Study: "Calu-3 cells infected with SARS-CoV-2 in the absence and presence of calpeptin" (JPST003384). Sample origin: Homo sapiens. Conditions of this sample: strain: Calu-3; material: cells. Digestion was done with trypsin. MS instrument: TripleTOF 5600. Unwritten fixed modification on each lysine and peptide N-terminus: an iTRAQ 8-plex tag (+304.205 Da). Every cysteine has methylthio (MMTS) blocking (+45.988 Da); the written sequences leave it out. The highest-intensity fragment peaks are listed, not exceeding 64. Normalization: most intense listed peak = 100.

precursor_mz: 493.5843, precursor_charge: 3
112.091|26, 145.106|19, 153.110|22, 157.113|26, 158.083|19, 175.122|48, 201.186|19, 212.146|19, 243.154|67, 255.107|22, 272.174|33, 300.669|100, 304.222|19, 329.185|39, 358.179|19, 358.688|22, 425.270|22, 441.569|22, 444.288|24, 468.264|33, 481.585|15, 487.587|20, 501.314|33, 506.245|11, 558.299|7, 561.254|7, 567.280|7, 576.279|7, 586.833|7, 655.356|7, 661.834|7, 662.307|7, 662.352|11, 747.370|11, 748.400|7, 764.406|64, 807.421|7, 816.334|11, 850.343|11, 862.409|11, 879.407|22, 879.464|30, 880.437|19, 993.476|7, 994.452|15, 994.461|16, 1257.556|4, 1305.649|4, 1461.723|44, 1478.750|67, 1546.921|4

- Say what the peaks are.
  y(1) at 175.12; y(4)²⁺ at 243.15; y(2) at 272.17; y(5)²⁺ at 300.67; y(6)²⁺ at 358.18; y(4)-NH3 at 468.26; precursor-H2O³⁺ at 487.59; b(2)-NH3 at 501.31; b(7)-NH3²⁺ at 567.28; b(4)-NH3 at 747.37; b(4) at 764.41; b(5)-NH3 at 862.41; b(6) at 994.46; precursor at 1478.75

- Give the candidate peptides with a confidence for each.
  RGMDDDRGPR
Posterior probability: 95%
Competing matches: nothing close

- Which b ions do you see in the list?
  b4 and b6.

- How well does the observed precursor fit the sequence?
  The theoretical value, m/z 493.5860, yields a relative error of -3.5 ppm.